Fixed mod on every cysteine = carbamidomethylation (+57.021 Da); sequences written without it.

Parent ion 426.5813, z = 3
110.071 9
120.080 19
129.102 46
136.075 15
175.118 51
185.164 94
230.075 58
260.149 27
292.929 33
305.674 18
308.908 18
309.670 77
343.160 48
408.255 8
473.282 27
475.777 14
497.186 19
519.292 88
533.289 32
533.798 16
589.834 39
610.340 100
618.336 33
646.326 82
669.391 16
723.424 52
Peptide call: VLDNLLHNAIR [likely]; VLDNLLHNALR [unlikely]
Observed mass: 1276.722 Da
Peak annotations under the best match: imm H = 110.07; y_1 = 175.12; a_2 = 185.16; DN internal = 230.08; y_5(2+) = 305.67; LDN internal = 343.16; y_4 = 473.28; y_8(2+) = 475.78; y_9(2+) = 533.29; y_10(2+) = 589.83; y_5 = 610.34; y_6 = 723.42

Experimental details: Sample species: Pseudomonas putida KT2440. Experimental condition: strain: PaW85 (KT2440 isogenic); material: whole cells; genotype: wild type; medium: M9 glucose + casamino acids; time: mid-log phase. Digestion: trypsin. The experiment used LTQ Orbitrap XL as its mass spectrometer.